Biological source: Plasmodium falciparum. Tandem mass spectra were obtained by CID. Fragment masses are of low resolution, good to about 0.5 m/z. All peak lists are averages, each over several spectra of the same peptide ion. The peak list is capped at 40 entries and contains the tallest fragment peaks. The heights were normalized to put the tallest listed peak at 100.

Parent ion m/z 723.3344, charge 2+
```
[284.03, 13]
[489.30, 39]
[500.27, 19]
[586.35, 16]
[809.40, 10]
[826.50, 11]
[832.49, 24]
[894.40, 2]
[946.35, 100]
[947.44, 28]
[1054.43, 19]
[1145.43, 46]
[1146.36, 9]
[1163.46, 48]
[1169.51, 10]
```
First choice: GLISEDNNNNNNK
ID confidence: 90%
Alternatives: none found
Theoretical neutral mass: 1444.6542 Da
Matched intensity: 76%
Bond coverage: 3 of 12
Explained peaks:
b3: 284.03
y4: 489.30
b5: 500.27
y5-NH3: 586.35
b8-NH3: 826.50
y8: 946.35
y8 isotope: 947.44
b10-NH3: 1054.43
y10-NH3: 1145.43
y10-NH3 isotope: 1146.36